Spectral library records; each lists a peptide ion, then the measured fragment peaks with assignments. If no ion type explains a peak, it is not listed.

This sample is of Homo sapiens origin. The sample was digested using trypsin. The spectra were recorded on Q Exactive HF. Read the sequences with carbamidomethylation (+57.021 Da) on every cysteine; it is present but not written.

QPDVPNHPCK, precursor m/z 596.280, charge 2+
110.071 999 imm H
147.113 390 y1
209.091 412 b2-NH3
226.119 243 b2
307.143 220 y2
323.135 114 b3-H2O
324.117 343 b3-NH3
376.679 108 y6 2+
404.197 871 y3
422.206 124 b4-H2O
523.236 127 b9 2+
537.264 71 b5
541.256 208 y4
587.278 533 parent-H2O 2+
633.298 103 b6-H2O
655.295 89 y5
752.350 940 y6
770.358 332 b7-H2O
851.423 65 y7
966.451 90 y8
1045.477 73 y9-H2O
ID confidence: firm, 99%

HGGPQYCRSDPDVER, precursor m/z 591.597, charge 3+
110.071 999 imm H
133.044 14 imm C(cam)
136.076 36 imm Y
167.093 74 a2
175.119 223 y1
195.088 323 b2
213.088 24 internal-DP
226.119 34 internal-PQ
252.109 54 b3
403.229 238 y3
446.204 18 internal-GPQY
477.220 31 b5
478.718 27 b8 2+
567.257 17 y9 2+
570.736 21 b10-H2O 2+
585.597 44 parent-H2O 3+
615.310 552 y5
640.286 17 b6
648.784 17 y10 2+
800.336 24 y7-NH3
809.845 32 y14-NH3 2+
817.372 40 y7
1158.474 184 b10
1370.547 77 b12
1521.681 38 y12
1578.703 152 y13
1635.718 438 y14
ID confidence: firm, 99%

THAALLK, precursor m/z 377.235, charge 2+
110.071 584 imm H
143.081 55 internal-AA
147.113 999 y1
181.109 41 internal-HA-CO
209.104 126 internal-HA
211.119 157 a2
239.114 772 b2
256.166 518 internal-AAL
260.197 355 y2
280.142 88 internal-HAA
310.151 317 b3
326.710 532 y6 2+
353.192 38 a4
369.250 50 internal-AALL
373.283 83 y3
381.188 601 b4
393.223 271 internal-HAAL
444.316 125 y4
466.278 153 a5
494.272 443 b5
515.355 569 y5
652.415 44 y6
ID confidence: firm, 99%